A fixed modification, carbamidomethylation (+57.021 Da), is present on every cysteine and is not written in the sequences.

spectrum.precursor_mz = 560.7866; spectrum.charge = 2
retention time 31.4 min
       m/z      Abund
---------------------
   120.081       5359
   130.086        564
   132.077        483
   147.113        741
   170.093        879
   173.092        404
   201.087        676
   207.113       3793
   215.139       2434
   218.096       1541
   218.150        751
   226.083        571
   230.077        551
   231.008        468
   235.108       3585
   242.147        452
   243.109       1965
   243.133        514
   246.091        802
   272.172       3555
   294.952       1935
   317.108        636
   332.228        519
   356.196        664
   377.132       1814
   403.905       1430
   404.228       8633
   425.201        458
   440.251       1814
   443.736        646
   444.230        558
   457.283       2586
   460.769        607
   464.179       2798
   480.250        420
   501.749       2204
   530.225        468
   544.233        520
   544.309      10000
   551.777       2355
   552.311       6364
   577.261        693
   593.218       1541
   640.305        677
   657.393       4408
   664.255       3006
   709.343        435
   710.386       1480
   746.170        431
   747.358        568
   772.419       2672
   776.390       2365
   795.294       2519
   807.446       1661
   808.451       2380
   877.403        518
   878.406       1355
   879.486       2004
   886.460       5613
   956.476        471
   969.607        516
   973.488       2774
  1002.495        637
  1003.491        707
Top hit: FSNDISPNVK (confidence 0.99)
Mods: none; Elemental formula: C49H77N13O17; Mass error: +2.3 ppm; Bond coverage: 6 of 9; Protein: Protocadherin alpha-4 (PCDHA4, Q9UN74); Species: Homo sapiens; Measured neutral mass: 1119.559 Da; Residues the ladder does not order: S6-V9
Ion assignments: 147.11: y1; 544.31: y5; 657.39: y6; 772.42: y7; 886.46: y8; 443.74: y8++; 973.49: y9; 235.11: b2; 464.18: b4; 577.26: b5; 130.09: y1-NH3; 440.25: y4-NH3; 956.48: y9-NH3; 207.11: a2; 551.78: parent-H2O++; 230.08: int ND; 317.11: int SND; 120.08: immonium F

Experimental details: The sample derives from Homo sapiens. Precursor fragmentation: HCD.